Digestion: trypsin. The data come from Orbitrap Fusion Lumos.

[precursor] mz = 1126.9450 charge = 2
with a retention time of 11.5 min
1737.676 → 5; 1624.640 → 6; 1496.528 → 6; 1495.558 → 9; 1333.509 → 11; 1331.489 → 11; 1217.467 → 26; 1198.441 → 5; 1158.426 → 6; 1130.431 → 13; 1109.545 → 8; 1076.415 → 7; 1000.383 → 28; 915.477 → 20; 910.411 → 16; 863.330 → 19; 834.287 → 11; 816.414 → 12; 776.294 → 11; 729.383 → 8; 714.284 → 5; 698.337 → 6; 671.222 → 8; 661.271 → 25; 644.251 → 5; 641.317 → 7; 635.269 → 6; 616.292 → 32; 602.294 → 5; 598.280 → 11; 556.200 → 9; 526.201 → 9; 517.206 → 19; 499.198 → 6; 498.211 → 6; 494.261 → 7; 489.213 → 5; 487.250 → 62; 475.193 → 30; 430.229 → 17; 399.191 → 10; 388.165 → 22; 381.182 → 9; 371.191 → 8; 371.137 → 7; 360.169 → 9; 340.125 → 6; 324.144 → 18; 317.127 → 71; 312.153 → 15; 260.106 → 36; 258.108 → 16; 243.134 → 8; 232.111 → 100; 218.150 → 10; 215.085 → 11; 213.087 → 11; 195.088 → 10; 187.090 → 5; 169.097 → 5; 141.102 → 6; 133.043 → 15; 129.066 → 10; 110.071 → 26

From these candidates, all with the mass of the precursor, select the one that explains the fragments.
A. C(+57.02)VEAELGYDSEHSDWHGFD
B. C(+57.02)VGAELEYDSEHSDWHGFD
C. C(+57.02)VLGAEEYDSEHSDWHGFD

Final answer: B, C(+57.02)VGAELEYDSEHSDWHGFD.

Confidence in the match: 0.99
Identified fragments:
* 232.11 = a2
* 317.13 = b3
* 260.11 = b2
* 475.19 = y4
* 1000.38 = y8
* 110.07 = imm. H
* 661.27 = y5
* 388.17 = b4
* 863.33 = y7
* 517.21 = b5
* 324.14 = internal WH
* 258.11 = internal GAE
* 133.04 = a1
* 1331.49 = y11
* 776.29 = y6
* 195.09 = internal HG
* 129.07 = internal GA
* 526.20 = internal HSDW
* 360.17 = a4
* 371.19 = internal GAEL
* 243.13 = internal EL
* 340.13 = internal HSD
* 499.20 = b5-H2O
* 1198.44 = y10-H2O
* 489.21 = a5